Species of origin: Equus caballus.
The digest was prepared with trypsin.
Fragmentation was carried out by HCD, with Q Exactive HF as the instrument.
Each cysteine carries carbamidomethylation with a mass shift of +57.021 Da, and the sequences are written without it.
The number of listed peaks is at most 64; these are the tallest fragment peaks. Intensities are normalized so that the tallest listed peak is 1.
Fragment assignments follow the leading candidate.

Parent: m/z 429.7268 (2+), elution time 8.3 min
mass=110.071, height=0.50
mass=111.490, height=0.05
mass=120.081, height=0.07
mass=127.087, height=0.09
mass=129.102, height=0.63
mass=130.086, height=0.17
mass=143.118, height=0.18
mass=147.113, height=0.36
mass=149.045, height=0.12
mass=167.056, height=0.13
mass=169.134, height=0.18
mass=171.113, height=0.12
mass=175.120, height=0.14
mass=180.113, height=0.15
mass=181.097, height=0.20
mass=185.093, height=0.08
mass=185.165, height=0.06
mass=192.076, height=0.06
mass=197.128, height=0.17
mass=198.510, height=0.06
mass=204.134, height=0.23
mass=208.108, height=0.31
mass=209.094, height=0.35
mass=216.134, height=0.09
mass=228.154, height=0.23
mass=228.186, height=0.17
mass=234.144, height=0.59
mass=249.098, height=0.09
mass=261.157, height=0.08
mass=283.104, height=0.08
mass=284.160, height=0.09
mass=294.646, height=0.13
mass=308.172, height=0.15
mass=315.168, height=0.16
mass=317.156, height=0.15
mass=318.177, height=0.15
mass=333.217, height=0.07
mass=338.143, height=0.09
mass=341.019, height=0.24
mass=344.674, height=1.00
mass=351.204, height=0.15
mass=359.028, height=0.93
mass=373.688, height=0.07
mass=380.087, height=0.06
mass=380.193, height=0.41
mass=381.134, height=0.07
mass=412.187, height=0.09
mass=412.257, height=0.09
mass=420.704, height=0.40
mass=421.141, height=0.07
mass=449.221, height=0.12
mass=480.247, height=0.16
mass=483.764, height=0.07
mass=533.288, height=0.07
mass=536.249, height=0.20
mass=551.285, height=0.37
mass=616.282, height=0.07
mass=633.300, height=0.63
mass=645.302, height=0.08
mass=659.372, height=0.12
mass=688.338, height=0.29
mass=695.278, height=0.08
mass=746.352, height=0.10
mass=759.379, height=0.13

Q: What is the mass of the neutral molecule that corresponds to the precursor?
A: 857.439 Da; that is (m/z − 1.00728) times 2.

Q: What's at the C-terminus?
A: Lysine [K].

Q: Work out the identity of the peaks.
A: 147.113 is y1 +K; 204.134 is y2 +G; 351.204 is y3 +F; 480.247 is y4 +E; 551.285 is y5 +A; 688.338 is y6 +H; 344.674 is y6++; 759.379 is y7 +A; 380.193 is y7++; 171.113 is b2 +VA; 308.172 is b3 +H; 129.102 is y1-H2O; 130.086 is y1-NH3; 143.118 is a2; 338.143 is int HAE; 110.071 is immonium H; 120.081 is immonium F

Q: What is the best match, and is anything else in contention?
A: VAHAEFGK
Confidence in the match: 99%

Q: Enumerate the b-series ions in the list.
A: b2 and b3.